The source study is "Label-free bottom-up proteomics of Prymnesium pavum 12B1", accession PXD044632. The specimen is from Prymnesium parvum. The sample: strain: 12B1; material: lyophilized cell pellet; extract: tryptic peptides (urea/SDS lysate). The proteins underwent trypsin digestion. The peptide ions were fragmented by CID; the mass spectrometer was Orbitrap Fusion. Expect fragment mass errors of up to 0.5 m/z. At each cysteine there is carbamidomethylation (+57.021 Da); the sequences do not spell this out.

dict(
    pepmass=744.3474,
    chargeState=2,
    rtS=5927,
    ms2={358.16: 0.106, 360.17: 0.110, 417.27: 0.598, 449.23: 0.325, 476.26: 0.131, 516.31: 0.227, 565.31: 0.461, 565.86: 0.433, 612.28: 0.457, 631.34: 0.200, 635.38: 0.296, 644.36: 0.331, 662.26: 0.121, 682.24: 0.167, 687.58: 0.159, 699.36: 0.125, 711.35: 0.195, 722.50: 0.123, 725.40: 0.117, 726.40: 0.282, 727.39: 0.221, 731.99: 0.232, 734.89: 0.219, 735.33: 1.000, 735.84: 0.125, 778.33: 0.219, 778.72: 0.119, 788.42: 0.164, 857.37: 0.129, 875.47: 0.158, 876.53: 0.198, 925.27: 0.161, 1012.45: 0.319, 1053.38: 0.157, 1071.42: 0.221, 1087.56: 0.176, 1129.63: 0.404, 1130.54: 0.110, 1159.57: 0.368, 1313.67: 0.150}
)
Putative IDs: {"SIQFSM[Oxidation]FDVGGQR": "99%"}
Calculated mass: 1486.6875 Da
Share of listed intensity explained: 44%
Cleavages seen: 9 of 12
Protein: Uncharacterized protein (AB1Y20_022712, A0AB34JH07)
Neutral mass: 1486.680 Da
Fragment annotation: {"360.17": "y3", "417.27": "y4", "476.26": "b4", "516.31": "y5", "631.34": "y6", "635.38": "y11-18^2+", "644.36": "y11^2+", "735.33": "precursor-18^2+", "778.33": "y7", "857.37": "b7", "1012.45": "y9", "1071.42": "b9", "1159.57": "y10", "1313.67": "b12"}